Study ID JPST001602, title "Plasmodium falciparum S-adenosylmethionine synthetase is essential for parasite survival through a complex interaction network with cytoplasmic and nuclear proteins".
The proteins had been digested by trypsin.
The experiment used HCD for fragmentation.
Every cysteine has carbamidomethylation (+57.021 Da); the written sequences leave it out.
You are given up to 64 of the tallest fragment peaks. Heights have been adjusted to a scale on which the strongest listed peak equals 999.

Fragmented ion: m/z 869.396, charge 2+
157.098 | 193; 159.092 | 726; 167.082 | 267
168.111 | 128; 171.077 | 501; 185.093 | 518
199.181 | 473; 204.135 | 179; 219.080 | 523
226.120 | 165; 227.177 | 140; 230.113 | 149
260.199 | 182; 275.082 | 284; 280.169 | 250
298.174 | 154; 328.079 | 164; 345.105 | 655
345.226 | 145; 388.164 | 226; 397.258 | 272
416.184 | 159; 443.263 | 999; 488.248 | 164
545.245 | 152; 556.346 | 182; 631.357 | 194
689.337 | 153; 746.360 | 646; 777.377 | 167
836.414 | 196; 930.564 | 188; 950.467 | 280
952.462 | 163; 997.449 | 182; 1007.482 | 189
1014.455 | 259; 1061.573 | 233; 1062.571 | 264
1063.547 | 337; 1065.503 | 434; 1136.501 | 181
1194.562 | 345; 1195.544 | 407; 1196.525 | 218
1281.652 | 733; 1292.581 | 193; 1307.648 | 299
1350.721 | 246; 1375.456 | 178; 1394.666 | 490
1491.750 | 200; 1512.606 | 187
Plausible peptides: {"DMPSLEDNFYEHLK": "99%"}
Modified residues: none; Intensity explained: 25%; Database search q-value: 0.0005; Neutral mass: 1736.777 Da
Peak assignments: 219.080 (a2), 260.199 (y2), 397.258 (y3), 689.337 (y11-NH3(2+)), 746.360 (y12(2+)), 836.414 (y6), 950.467 (y7), 1065.503 (y8), 1194.562 (y9), 1307.648 (y10), 1394.666 (y11)